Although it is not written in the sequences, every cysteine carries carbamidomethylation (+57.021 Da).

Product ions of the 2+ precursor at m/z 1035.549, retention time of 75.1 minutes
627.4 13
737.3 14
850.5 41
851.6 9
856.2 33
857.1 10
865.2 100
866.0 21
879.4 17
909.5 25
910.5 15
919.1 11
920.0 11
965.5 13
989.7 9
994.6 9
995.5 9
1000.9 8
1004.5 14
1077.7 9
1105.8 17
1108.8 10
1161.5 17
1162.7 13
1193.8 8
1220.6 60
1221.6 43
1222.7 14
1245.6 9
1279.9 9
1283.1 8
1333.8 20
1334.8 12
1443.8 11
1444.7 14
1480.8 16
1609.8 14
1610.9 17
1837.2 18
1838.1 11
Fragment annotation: 865.2 [y15++], 1220.6 [b11+], 1221.6 [b11+ iso1], 850.5 [y7+], 856.2 [y15-H2O++], 909.5 [b8+], 1333.8 [b12+], 1105.8 [b10+], 1161.5 [y10+], 1610.9 [b14+ iso1], 1480.8 [b13+], 910.5 [b8+ iso1], 1609.8 [b14+], 737.3 [y6+], 627.4 [b5+], 965.5 [y8+], 1334.8 [b12+ iso1], 919.1 [b16++], 1443.8 [y13+], 851.6 [y7+ iso1]
Putative peptide: ILDERPANPVDIFENISK
Confidence in the match: 0.99
Modifications: none; Chemical formula: C92H148N24O30; Monoisotopic mass: 2069.0793 Da; Bond coverage: 9 of 17; Source protein: Radial spoke head component 4A (LOC107049033, A0A8V0YSE6); Measured neutral mass: 2069.083 Da; Order taken from the database: I1-D3, E4-R5, P6-N8, P9-V10, N15-I16, S17-K18

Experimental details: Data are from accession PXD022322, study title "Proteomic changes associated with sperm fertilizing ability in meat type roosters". Sample species: Gallus gallus. Conditions of this sample: material: spermatozoa. Protein digestion was performed with trypsin. Acquired on LTQ Orbitrap Velos. MS2 resolution: low (0.5 m/z tolerance).